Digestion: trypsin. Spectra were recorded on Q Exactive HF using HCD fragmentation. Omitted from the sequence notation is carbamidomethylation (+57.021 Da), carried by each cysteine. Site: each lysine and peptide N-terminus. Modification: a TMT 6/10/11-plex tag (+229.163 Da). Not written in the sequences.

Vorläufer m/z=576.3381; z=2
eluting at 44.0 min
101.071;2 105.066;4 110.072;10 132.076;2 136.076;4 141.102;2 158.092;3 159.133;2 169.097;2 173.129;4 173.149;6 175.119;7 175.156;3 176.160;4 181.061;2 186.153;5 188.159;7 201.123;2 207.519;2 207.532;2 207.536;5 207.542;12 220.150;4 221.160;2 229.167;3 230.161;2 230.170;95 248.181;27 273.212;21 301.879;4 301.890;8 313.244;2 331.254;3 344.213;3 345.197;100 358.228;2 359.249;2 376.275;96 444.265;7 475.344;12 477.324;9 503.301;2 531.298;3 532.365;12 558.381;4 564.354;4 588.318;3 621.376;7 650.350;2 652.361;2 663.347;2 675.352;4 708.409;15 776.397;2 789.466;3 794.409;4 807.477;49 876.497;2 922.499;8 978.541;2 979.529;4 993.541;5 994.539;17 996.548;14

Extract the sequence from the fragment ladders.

The neutral mass calculated from the precursor m/z 576.3381 and charge 2+ is 1150.662 Da.

The y series is read from the C-terminus and starts from water plus a proton (19.018):
y1 376.275: +357.257 = K(+229.16)
y2 477.324: +101.049 = T
y3 564.354: +87.030 = S
y4 621.376: +57.022 = G
y5 708.409: +87.033 = S
y6 807.477: +99.068 = V
From the final y ion to the full peptide (MH+): 344.19 = a mass that would fit D, after taking off the terminal +229.16

We read the b series from the N-terminus, starting from a proton (1.007):
b1 345.197: +344.190 = a mass that would fit D, after taking off the terminal +229.16
b2 444.265: +99.068 = V
b3 531.298: +87.033 = S
b4 588.318: +57.020 = G
b5 675.352: +87.034 = S
b6 776.397: +101.045 = T
Subtract the last b ion from the whole peptide (MH+, less water): 357.26 = K(+229.16)

Putting the steps together: <344.190>VSGSTK. This is not a full sequence.

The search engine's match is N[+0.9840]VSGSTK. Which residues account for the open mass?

344.190 = [+229.1629]-N[+0.9840] (calculated 344.190)
The peptide's calculated mass is 1150.660 Da.

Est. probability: 0.99
Interpreted peaks: 230.170 -> tag ion, 345.197 -> b1, 359.249 -> y1-NH3, 376.275 -> y1, 444.265 -> b2, 477.324 -> y2, 503.301 -> a3, 531.298 -> b3, 564.354 -> y3, 588.318 -> b4, 621.376 -> y4, 675.352 -> b5, 708.409 -> y5, 776.397 -> b6, 789.466 -> y6-H2O, 807.477 -> y6